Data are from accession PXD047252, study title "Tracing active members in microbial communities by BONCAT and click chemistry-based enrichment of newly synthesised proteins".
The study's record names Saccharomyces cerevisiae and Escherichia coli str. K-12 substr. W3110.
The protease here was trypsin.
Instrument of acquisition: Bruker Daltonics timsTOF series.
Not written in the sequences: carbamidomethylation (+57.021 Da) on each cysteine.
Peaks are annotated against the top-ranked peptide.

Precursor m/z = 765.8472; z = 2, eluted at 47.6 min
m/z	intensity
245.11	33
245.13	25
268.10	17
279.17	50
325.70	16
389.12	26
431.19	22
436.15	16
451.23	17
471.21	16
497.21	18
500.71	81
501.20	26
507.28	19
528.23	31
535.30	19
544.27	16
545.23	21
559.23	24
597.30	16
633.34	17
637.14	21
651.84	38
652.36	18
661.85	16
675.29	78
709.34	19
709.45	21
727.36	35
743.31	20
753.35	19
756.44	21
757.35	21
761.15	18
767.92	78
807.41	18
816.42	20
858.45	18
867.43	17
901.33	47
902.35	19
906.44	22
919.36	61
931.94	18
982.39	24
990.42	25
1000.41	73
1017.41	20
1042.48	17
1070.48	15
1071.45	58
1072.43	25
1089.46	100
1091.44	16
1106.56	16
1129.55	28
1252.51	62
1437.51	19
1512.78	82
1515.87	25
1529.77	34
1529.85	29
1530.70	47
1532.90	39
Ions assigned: y2+ +LF = 279.17, b4+ = 389.12, b6+ +LG = 559.23, b10+ = 919.36, b12+ +VA = 1089.46, b13+ +Y = 1252.51, b10-H2O+ = 901.33, b11-H2O+ = 1000.41, b12-H2O+ = 1071.45, b12-NH3+ = 1072.43
Leading candidate: CGGNLGTDGSVAYLF
P(correct): 0.85
Other possibilities: none found
Elemental formula: C66H99N17O23S
Calculated mass: 1529.6820 Da
Error: -1.4 ppm
Share of listed intensity explained: 27%
Bonds covered: 5 of 14
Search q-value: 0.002
Protein's organism: Escherichia coli
Measured neutral mass: 1529.680 Da
Specificity: one end was not made by the enzyme
Stretches of unproven order: C1-N4, L5-G6, T7-S10, V11-A12, L14-F15